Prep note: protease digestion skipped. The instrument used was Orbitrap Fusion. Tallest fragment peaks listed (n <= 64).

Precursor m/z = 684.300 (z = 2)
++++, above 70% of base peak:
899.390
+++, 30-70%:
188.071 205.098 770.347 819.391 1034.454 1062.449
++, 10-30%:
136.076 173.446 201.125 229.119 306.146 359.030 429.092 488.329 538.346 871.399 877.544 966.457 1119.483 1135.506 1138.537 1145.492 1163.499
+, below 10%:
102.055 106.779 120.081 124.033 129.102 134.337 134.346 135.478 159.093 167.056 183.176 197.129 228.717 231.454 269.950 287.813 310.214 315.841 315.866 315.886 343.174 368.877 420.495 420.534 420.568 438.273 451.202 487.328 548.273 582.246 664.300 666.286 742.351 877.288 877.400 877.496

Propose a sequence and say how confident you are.
GERSPNEEYTW
Confidence: 99%

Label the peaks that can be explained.
899.390 (b8), 1062.449 (b9), 1034.454 (a9), 205.098 (y1), 770.347 (b7), 306.146 (y2), 871.399 (a8), 1135.506 (a10), 136.076 (immonium Y), 1163.499 (b10), 1145.492 (b10-H2O), 742.351 (a7), 343.174 (b3), 102.055 (immonium E), 159.093 (immonium W), 451.202 (y3-H2O)